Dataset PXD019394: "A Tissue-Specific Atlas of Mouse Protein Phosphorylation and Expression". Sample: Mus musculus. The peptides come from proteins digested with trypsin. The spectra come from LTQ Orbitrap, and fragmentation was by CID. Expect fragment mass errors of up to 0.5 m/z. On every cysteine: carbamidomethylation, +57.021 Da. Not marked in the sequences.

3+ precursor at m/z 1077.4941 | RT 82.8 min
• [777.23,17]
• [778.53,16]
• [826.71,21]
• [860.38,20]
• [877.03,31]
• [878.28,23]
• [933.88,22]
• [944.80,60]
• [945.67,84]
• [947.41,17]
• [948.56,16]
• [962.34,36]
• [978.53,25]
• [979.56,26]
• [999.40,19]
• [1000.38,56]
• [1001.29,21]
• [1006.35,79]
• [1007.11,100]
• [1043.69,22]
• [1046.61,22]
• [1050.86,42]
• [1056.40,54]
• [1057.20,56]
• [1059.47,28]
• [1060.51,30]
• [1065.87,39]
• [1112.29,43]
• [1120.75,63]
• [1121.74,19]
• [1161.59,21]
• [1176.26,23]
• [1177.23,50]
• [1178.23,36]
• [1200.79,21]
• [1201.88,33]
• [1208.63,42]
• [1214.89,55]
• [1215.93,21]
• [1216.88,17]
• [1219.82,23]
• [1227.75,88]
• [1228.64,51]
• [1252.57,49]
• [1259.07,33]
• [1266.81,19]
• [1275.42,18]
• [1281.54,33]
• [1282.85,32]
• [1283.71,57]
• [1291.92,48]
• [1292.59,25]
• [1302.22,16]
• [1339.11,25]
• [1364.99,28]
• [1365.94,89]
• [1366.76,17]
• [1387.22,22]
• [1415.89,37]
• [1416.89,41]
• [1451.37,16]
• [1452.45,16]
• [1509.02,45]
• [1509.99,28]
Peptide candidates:
- TLDATM(+15.99)QTLQDMLTVEDFDVSDAFQHSR (0.99)
PTMs: oxidation on M6; Precursor error: +1.9 ppm; Share of listed intensity explained: 34%; Stretches of unproven order: T1-L2, V15-D17, D22-Q25, H26-R28
Peak identities:
• [777.23,17] = unassigned
• [778.53,16] = unassigned
• [826.71,21] = y14²⁺
• [860.38,20] = y7
• [877.03,31] = y15²⁺
• [878.28,23] = b8
• [933.88,22] = y16²⁺
• [944.80,60] = unassigned
• [945.67,84] = unassigned
• [947.41,17] = y8
• [948.56,16] = unassigned
• [962.34,36] = b17²⁺
• [978.53,25] = unassigned
• [979.56,26] = unassigned
• [999.40,19] = y17²⁺
• [1000.38,56] = unassigned
• [1001.29,21] = unassigned
• [1006.35,79] = y26³⁺
• [1007.11,100] = unassigned
• [1043.69,22] = unassigned
• [1046.61,22] = y9
• [1050.86,42] = unassigned
• [1056.40,54] = y18²⁺
• [1057.20,56] = unassigned
• [1059.47,28] = unassigned
• [1060.51,30] = unassigned
• [1065.87,39] = unassigned
• [1112.29,43] = unassigned
• [1120.75,63] = y19²⁺
• [1121.74,19] = unassigned
• [1161.59,21] = y10
• [1176.26,23] = unassigned
• [1177.23,50] = y20²⁺
• [1178.23,36] = unassigned
• [1200.79,21] = unassigned
• [1201.88,33] = unassigned
• [1208.63,42] = unassigned
• [1214.89,55] = unassigned
• [1215.93,21] = unassigned
• [1216.88,17] = unassigned
• [1219.82,23] = unassigned
• [1227.75,88] = y21²⁺
• [1228.64,51] = unassigned
• [1252.57,49] = unassigned
• [1259.07,33] = unassigned
• [1266.81,19] = unassigned
• [1275.42,18] = unassigned
• [1281.54,33] = unassigned
• [1282.85,32] = unassigned
• [1283.71,57] = unassigned
• [1291.92,48] = y22²⁺
• [1292.59,25] = unassigned
• [1302.22,16] = unassigned
• [1339.11,25] = unassigned
• [1364.99,28] = y23²⁺
• [1365.94,89] = unassigned
• [1366.76,17] = unassigned
• [1387.22,22] = unassigned
• [1415.89,37] = y24²⁺
• [1416.89,41] = b25²⁺
• [1451.37,16] = y25²⁺
• [1452.45,16] = unassigned
• [1509.02,45] = y26²⁺
• [1509.99,28] = unassigned